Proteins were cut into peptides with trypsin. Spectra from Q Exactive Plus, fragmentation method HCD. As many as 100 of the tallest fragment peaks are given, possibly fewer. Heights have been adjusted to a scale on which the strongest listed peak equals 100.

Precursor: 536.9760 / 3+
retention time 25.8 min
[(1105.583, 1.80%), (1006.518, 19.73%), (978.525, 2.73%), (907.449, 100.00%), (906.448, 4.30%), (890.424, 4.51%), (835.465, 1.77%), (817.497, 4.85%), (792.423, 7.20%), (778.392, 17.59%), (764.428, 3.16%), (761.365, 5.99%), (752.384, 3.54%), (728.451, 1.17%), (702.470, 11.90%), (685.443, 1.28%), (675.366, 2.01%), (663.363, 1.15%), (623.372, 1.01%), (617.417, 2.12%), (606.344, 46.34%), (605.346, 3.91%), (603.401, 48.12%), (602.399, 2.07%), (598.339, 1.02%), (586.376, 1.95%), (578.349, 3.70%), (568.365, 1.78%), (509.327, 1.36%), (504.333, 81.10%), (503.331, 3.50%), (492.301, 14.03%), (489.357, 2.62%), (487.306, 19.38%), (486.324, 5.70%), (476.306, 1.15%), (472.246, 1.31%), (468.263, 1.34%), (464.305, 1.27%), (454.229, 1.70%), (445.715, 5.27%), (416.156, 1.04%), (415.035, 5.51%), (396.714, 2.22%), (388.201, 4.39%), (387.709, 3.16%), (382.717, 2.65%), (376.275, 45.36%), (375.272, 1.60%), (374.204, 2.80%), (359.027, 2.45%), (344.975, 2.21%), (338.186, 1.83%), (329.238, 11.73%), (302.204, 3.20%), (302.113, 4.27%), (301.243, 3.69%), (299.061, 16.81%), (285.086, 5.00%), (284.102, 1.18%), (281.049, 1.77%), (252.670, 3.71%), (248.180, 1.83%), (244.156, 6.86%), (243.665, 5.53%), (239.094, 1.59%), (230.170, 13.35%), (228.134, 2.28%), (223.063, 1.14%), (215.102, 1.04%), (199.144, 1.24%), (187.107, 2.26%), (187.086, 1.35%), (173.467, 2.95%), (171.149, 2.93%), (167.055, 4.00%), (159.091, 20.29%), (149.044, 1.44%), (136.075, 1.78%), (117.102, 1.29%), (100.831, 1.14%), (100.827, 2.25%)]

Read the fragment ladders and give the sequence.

Neutral precursor mass: 1607.906 Da, from m/z 536.9760 at charge 3+.

The y series goes from the C-terminus, and its starting value is water plus a proton (19.018):
y1 376.275: +357.257 = K(+229.16)
y2 504.333: +128.058 = Q
y3 603.401: +99.068 = V
y4 702.470: +99.069 = V
y5 817.497: +115.027 = D
Step from the last y ion to MH+: 791.42 = a stretch of undetermined residues

b ladder, read from the N-terminal end, beginning with a proton (1.007):
b1 329.238: +328.231 = V with the terminal +229.16
b2 492.301: +163.063 = Y
b3 606.344: +114.043 = N
b4 792.423: +186.079 = W
b5 907.449: +115.026 = D
b6 1006.518: +99.069 = V
b7 1105.583: +99.065 = V
Last b ion to whole peptide (MH+, less water): 485.32 = maybe K(+229.16) + Q; order not shown

Peptide: [TMT6plex]-VYNWDVVQK[TMT6plex] | calculated mass: 1607.908 Da.

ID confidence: 99%
Annotation: 376.275: y1 | 504.333: y2 | 252.670: y2 2+ | 603.401: y3 | 302.204: y3 2+ | 702.470: y4 | 817.497: y5 | 329.238: b1 | 492.301: b2 | 606.344: b3 | 792.423: b4 | 907.449: b5 | 1006.518: b6 | 1105.583: b7 | 486.324: y2-H2O | 487.306: y2-NH3 | 244.156: y2-NH3 2+ | 586.376: y3-NH3 | 685.443: y4-NH3 | 890.424: b5-NH3 | 301.243: a1 | 464.305: a2 | 578.349: a3 | 764.428: a4 | 978.525: a6 | 171.149: int VV-CO | 187.107: int DV-CO | 199.144: int VV | 215.102: int DV | 228.134: int VQ | 302.113: int WD | 416.156: int NWD | 136.075: Y immonium | 159.091: W immonium | 230.170: tag ion